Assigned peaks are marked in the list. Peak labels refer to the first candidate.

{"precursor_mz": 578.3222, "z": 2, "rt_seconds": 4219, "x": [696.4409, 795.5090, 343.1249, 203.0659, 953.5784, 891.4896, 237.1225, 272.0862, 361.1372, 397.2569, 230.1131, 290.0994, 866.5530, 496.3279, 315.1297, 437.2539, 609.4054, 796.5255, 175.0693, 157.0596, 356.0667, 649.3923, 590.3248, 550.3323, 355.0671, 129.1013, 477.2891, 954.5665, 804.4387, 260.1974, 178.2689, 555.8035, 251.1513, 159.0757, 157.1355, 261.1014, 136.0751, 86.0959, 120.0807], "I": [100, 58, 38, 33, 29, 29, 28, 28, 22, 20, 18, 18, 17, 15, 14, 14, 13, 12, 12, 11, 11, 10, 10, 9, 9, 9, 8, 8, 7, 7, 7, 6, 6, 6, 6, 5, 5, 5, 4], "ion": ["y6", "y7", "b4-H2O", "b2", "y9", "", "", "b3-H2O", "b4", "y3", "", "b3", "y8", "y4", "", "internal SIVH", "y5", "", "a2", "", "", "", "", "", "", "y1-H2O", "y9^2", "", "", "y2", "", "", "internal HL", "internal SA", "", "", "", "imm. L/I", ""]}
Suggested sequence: SDSAVSIVHLK [99%]
Modifications: none
Calculated monoisotopic mass: 1154.6295 Da
Error: +0.3 ppm
Explained intensity: 69%
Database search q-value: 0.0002
Residues the ladder does not order: S1-D2, L10-K11

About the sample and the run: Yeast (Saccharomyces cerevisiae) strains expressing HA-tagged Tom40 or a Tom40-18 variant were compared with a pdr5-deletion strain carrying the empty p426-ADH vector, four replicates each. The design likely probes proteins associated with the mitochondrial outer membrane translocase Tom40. Sample details: organism: Saccharomyces cerevisiae. The peptides result from digestion with trypsin. Frag. method: HCD.